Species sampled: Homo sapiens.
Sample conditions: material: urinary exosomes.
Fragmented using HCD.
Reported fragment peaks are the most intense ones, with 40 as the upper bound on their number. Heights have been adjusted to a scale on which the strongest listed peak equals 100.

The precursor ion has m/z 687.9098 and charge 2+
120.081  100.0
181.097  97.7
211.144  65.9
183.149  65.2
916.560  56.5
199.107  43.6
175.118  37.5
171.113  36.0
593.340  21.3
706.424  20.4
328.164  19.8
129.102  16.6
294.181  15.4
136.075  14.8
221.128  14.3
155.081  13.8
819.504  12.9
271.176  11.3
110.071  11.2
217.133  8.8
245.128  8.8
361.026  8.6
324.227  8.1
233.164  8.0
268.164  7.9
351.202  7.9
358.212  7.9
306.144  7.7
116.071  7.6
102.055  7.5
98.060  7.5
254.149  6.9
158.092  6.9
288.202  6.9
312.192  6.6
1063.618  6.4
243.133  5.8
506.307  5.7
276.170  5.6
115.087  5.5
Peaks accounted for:
120.081 → immonium F
181.097 → internal PT-H2O
211.144 → b2
183.149 → a2
916.560 → y8
199.107 → internal PT
175.118 → y1
171.113 → internal PT-CO
593.340 → y5
706.424 → y6
294.181 → b3-H2O
819.504 → y7
271.176 → y2-NH3
217.133 → internal FP-CO
245.128 → internal FP
324.227 → internal PLI
358.212 → internal FPL
306.144 → internal SAF
158.092 → y1-NH3
288.202 → y2
312.192 → b3
1063.618 → y9
506.307 → y4
Top hit: IPTFPLISAFIR
Estimated confidence: almost certain
Alternative assignments: -
Modified residues: none
Share of listed intensity explained: 80%
Source protein: Choline transporter-like protein 4 (SLC44A4, Q53GD3)
Protein positions: 482-493
Taxon: Homo sapiens
Measured neutral mass: 1373.805 Da